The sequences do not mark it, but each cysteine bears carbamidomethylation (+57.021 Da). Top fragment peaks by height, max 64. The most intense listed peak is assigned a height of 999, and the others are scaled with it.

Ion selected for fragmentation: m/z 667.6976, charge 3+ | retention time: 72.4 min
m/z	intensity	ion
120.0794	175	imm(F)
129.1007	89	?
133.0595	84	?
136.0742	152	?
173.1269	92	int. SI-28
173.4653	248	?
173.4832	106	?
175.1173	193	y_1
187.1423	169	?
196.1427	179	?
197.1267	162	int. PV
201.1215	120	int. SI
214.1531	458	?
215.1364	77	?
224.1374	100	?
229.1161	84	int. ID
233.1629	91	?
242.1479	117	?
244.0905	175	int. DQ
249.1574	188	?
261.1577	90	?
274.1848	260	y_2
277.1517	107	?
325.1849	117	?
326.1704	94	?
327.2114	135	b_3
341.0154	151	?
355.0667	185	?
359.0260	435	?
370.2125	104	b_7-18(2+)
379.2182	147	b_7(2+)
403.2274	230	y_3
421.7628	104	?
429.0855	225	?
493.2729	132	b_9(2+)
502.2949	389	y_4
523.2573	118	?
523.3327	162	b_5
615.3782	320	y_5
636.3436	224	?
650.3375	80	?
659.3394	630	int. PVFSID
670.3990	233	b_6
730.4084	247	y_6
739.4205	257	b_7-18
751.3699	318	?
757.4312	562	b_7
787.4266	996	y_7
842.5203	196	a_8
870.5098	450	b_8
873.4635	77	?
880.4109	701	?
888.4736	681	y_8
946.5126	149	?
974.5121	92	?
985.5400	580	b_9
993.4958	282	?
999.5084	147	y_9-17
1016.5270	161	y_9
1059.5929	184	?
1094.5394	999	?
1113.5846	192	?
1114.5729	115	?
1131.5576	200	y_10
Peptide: LGRPVFSIDQTGDLVEVR
Est. probability: 0.99
Share of listed intensity explained: 54%
Bond coverage: 14 of 17
Source protein: Amine oxidase (ROHU_018650, A0A498N7T6)
Residues: 232-249
Precursor neutral mass: 2000.071 Da
Residues the ladder does not order: L1-R3, P4-V5
Further peaks fit a co-eluting peptide: QITIEDLYNAR (2+), giving b_2 242.1479, y_4 523.2573, y_5 636.3436, y_6 751.3699, y_7 880.4109, y_8 993.4958, y_9 1094.5394

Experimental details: The sample material stems from Labeo rohita. Recorded for this sample: material: intestine tissue; treatment: vehicle (PBS injection); time: 48 hours post infection. Enzyme used for proteolysis: trypsin. Spectra were recorded on Orbitrap Fusion using HCD fragmentation.